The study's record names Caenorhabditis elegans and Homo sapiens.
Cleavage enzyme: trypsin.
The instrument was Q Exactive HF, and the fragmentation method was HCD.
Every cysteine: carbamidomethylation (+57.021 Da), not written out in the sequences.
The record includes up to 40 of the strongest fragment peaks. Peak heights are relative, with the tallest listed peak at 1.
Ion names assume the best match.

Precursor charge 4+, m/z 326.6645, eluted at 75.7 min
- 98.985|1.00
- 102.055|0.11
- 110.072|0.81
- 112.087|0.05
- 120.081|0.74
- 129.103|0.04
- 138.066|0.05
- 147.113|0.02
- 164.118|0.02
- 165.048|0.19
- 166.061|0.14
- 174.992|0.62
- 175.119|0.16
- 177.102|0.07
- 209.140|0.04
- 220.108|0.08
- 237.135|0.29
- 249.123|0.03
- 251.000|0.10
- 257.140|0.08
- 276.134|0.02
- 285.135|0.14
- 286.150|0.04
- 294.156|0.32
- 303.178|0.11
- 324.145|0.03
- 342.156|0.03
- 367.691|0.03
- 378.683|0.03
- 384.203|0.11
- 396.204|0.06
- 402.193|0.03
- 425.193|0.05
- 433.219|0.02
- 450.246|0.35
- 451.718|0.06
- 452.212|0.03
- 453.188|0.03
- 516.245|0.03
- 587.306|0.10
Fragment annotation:
- 175.119: y1
- 303.178: y2
- 450.246: y3
- 587.306: y4
- 294.156: y4++
- 367.691: y5++
- 396.204: y6++
- 402.193: y9+++
- 237.135: b2
- 384.203: b3
- 286.150: y2-NH3
- 433.219: y3-NH3
- 451.718: y7-H2O++
- 452.212: y7-NH3++
- 209.140: a2
- 257.140: internal-HF-CO
- 276.134: internal-FQ
- 285.135: internal-HF
- 342.156: internal-GFH
- 102.055: imm E
- 110.072: imm H
- 112.087: imm R-NH3
- 120.081: imm F
Best match: VHFEGFHFQR (confidence 99%)
PTMs: none | Explained intensity: 59% | Bonds covered: 9 of 9 | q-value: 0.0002 | Species: Caenorhabditis elegans | Measured neutral mass: 1302.629 Da | Order not shown by the fragments: none